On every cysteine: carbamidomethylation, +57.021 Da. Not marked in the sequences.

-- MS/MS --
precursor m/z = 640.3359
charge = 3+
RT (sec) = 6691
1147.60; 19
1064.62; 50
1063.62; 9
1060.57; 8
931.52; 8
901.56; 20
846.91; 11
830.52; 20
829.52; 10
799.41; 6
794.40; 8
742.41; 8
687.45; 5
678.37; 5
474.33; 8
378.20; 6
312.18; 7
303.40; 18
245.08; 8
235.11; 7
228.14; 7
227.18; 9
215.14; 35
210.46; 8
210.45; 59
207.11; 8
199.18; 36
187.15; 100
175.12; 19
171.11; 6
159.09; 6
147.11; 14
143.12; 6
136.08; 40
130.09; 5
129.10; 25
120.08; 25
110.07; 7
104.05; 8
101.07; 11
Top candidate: ILGMDELSEEDKLTVAR
Confidence: strong, 90%
Theoretical neutral mass: 1917.9717 Da
Precursor mass error: +7.4 ppm
Explained intensity: 18%
Cleavages seen: 6 of 16
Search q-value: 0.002
Peptide ends: one end was not made by the enzyme
Residues the ladder does not order: G3-L7, E10-D11, K12-A16
Ion assignments: 175.12 [y1], 687.45 [y6], 931.52 [y8], 1060.57 [y9], 1147.60 [y10], 846.91 [y15++], 227.18 [b2], 199.18 [a2], 104.05 [imm. M]

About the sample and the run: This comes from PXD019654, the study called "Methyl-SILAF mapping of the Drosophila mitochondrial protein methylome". Sample organism: Drosophila melanogaster. Cleavage enzyme: trypsin. Fragmentation was carried out by HCD.